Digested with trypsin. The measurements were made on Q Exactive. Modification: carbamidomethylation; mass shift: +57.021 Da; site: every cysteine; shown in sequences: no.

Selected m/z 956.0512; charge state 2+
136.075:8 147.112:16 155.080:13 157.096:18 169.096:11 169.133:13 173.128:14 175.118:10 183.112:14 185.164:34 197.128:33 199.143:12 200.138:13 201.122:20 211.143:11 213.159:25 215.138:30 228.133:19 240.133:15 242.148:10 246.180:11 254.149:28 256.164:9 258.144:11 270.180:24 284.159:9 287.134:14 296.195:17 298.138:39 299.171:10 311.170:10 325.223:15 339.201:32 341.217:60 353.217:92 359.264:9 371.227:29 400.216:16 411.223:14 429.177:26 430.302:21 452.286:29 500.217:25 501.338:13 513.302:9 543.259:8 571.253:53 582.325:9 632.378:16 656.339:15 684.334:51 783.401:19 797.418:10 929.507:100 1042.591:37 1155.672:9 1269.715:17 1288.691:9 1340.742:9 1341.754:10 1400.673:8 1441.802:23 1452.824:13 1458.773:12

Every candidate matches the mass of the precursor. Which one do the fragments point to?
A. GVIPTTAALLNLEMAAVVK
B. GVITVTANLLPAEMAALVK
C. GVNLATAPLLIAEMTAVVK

B.

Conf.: confident
Ion assignments:
ion	m/z
y1	147.112
b2	157.096
y2	246.180
AAL internal	256.164
b3	270.180
TAN internal	287.134
PAE internal	298.138
ANL internal	299.171
NLL internal	341.217
b4-H2O	353.217
y3	359.264
b4	371.227
TANL internal	400.216
LPAE internal	411.223
PAEM internal	429.177
y4	430.302
b5-H2O	452.286
PAEMA internal	500.217
y5	501.338
PAEMAA internal	571.253
y6	632.378
y9	929.507
y10	1042.591
y11	1155.672
y12	1269.715
y14	1441.802